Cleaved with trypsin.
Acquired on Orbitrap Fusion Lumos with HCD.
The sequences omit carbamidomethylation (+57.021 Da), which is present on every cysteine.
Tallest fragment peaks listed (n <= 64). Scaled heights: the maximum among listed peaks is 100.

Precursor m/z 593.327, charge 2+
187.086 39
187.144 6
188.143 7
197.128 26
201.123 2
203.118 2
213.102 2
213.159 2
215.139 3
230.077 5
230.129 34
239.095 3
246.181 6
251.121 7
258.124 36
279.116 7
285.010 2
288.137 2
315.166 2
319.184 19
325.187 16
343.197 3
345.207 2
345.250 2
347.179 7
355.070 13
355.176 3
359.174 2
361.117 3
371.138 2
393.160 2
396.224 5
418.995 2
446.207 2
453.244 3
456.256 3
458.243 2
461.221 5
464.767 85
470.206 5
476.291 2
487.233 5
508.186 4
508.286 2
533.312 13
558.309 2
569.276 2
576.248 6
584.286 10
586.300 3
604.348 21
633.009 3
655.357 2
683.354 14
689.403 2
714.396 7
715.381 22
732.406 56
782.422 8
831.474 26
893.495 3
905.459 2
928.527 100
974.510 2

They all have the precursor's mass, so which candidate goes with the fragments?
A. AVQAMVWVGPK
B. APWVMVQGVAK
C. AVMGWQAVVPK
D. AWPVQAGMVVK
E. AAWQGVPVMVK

Best fit: D
Counting the matched b and y ions gives 0 for A, 3 for B, 1 for C, 11 for D and 2 for E.

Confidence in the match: 99%
Fragment matches:
  197.13 int PV
  230.13 a2
  246.18 y2
  258.12 b2
  288.14 int GMV
  325.19 int PVQ
  345.25 y3
  355.18 b3
  359.17 int AGMV
  396.22 int PVQA
  453.24 int PVQAG
  456.26 y9-NH3++
  464.77 y9++
  476.29 y4
  533.31 y5
  584.29 int PVQAGM
  604.35 y6
  715.38 y7-NH3
  732.41 y7
  831.47 y8
  928.53 y9